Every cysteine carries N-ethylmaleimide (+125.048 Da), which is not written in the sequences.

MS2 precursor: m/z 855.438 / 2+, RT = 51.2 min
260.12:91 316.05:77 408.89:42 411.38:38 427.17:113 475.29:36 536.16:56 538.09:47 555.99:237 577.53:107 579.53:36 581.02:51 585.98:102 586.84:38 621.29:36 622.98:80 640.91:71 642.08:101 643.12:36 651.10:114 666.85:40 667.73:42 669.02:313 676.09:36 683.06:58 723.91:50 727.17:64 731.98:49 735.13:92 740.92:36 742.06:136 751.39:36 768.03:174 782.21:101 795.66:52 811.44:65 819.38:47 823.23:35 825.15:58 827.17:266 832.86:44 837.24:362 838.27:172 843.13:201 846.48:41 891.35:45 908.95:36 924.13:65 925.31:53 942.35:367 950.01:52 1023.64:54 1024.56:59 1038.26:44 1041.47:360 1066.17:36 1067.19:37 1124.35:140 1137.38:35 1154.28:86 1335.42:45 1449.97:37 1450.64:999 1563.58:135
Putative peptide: (pyro)-QEGEEIVVTRPNDLK - confident, 99%
Formula: C73H120N20O27
Monoisotopic mass: 1708.8632 Da
Backbone bonds with an ion: 11 of 14
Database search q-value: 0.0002
Precursor neutral mass: 1708.861 Da
Order taken from the database: Q1-E2, G3-E4, P11-N12
What each peak is: 1450.64 is b13 | 942.35 is y8 | 1041.47 is y9 | 669.02 is b6 | 555.99 is b5 | 843.13 is y7 | 768.03 is b7 | 1124.35 is b10 | 742.06 is y6 | 1563.58 is b14 | 651.10 is b6-H2O | 427.17 is b4 | 577.53 is y10²⁺ | 585.98 is y5 | 782.21 is b14²⁺ | 642.08 is y11²⁺ | 735.13 is y13²⁺ | 260.12 is y2 | 1154.28 is y10 | 825.15 is y7-H2O | 538.09 is b5-H2O | 1335.42 is b12 | 408.89 is b4-H2O | 846.48 is precursor-H2O²⁺ | 586.84 is y5 isotope | 1137.38 is y10-NH3

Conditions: Peptides were generated by digestion with trypsin. Fragmentation: CID; instrument: Orbitrap Fusion Lumos. Expect fragment mass errors of up to 0.5 m/z.